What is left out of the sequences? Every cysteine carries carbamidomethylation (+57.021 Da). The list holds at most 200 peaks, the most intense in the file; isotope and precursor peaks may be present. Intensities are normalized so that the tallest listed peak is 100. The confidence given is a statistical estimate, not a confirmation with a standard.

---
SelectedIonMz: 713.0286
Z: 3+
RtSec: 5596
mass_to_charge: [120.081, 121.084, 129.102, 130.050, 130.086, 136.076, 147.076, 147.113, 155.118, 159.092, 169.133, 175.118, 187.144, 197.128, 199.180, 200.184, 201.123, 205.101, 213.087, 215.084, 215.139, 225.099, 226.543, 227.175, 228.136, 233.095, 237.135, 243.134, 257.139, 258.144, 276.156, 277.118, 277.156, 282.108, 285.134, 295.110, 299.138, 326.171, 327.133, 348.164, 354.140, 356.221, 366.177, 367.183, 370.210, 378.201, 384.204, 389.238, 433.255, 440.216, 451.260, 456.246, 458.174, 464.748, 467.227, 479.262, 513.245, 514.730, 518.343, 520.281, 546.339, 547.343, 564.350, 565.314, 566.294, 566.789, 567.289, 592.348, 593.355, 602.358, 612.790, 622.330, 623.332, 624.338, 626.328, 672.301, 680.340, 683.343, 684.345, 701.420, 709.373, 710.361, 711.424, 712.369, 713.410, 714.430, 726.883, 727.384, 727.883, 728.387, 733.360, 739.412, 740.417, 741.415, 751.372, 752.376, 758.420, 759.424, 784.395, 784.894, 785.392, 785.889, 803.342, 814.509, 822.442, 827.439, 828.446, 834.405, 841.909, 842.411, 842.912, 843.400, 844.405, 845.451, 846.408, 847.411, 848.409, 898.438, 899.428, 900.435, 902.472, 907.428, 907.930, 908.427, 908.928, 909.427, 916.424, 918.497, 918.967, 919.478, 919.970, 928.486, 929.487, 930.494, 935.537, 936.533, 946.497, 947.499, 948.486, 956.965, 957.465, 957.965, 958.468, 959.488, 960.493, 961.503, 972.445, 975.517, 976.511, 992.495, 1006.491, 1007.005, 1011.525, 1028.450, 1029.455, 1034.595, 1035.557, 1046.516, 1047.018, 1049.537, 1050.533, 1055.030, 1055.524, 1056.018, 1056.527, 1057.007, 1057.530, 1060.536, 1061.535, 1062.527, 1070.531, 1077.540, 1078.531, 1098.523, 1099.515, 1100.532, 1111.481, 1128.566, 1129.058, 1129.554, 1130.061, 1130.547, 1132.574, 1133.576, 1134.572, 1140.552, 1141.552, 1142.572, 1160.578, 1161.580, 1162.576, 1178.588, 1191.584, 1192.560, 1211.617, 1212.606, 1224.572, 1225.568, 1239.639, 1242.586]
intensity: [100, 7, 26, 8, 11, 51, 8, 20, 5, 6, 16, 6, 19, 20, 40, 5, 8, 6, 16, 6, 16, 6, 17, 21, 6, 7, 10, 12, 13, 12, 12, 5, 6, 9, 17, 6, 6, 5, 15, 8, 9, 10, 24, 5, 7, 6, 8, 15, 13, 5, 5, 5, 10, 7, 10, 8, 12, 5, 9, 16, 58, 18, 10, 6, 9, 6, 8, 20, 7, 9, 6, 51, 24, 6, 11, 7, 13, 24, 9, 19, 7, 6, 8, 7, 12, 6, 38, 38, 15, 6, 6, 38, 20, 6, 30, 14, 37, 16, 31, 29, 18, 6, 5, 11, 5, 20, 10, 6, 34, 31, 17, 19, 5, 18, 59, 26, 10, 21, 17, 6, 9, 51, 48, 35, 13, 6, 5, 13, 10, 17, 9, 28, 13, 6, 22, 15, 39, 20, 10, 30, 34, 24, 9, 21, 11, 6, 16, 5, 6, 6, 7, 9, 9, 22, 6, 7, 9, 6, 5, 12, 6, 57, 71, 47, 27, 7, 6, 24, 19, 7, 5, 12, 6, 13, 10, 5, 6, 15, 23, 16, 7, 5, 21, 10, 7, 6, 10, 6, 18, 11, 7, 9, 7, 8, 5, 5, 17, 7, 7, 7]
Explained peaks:
y(1)-H2O 129.102
y(1)-NH3 130.086
imm(Y) 136.076
y(1) 147.113
y(2)-H2O 258.144
y(2) 276.156
internal LPD 326.171
internal TIY 378.201
y(3) 389.238
b(3) 433.255
internal IYY 440.216
internal YYM 458.174
b(8)-H2O^2 464.748
a(4) 518.343
y(4) 520.281
b(4) 546.339
b(4)+i 547.343
y(5) 683.343
y(5)+i 684.345
b(6) 758.420
b(6)+i 759.424
b(7)-H2O 827.439
b(7)-H2O+i 828.446
b(7) 845.451
y(6) 846.408
y(6)+i 847.411
y(6)+2i 848.409
b(8)-H2O 928.486
b(8)-H2O+i 929.487
b(8)-H2O+2i 930.494
b(8) 946.497
b(8)+i 947.499
y(7) 959.488
y(7)+i 960.493
y(7)+2i 961.503
y(8) 1060.536
y(8)+i 1061.535
b(9) 1077.540
b(10)-H2O 1160.578
b(10)-H2O+i 1161.580
b(10)-H2O+2i 1162.576
b(10) 1178.588
y(9) 1191.584
Proposed peptide: RYILPDSTMTIYYMLEK (high)
Chemical formula: C98H153N21O28S2
Calculated mass: 2136.0635 Da
Explained intensity: 26%
Backbone bonds with an ion: 13 of 16
Observed mass: 2136.064 Da
Termini: one end was not made by the enzyme

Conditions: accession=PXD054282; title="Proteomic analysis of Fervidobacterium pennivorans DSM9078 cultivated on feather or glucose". organism=Fervidobacterium pennivorans DSM 9078. Experimental condition: strain: DSM 9078; genome: CP003260. Enzymatic digestion was performed using trypsin. The instrument used was Orbitrap Exploris 480.